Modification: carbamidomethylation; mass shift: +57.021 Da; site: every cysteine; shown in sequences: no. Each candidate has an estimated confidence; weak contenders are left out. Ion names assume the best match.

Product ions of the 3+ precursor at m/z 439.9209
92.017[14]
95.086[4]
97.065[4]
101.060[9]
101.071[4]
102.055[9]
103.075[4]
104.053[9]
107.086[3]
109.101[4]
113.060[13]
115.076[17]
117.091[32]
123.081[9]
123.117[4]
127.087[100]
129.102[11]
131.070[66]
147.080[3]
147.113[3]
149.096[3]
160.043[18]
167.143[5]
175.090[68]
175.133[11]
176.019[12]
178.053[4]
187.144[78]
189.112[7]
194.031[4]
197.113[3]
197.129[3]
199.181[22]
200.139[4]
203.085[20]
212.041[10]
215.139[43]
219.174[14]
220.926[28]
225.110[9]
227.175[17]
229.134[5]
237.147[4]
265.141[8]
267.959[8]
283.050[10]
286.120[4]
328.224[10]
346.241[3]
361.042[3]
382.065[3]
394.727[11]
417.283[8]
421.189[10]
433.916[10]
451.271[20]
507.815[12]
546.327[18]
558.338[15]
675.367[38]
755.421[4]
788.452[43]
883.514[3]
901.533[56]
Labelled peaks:
imm. E 102.055
imm. M 104.053
y1-H2O 129.102
y1 147.113
a2 175.090
y2-H2O 200.139
b2 203.085
b3-H2O 286.120
int TIL 328.224
y3 346.241
y7²⁺ 394.727
y4 417.283
precursor-H2O³⁺ 433.916
y8²⁺ 451.271
y9²⁺ 507.815
y5 546.327
y10²⁺ 558.338
y6 675.367
y7 788.452
y8-H2O 883.514
y8 901.533
Sequence: AMTILLEEAKAK - 0.99
Mods: none; Molecular formula: C58H104N14O18S; Calculated monoisotopic mass: 1316.7374 Da; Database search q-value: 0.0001; From protein: Double-stranded RNA-specific adenosine deaminase (ADAR, P55265); Location: 565-576; Species: Homo sapiens; Observed mass: 1316.741 Da; Stretches of unproven order: A1-M2, K10-A11

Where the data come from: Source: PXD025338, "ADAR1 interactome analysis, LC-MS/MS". The sample derives from Homo sapiens. Sample conditions: strain: HEK-293T; material: cells. The digestion used trypsin. Instrument used: Q Exactive. Fragmentation used: HCD.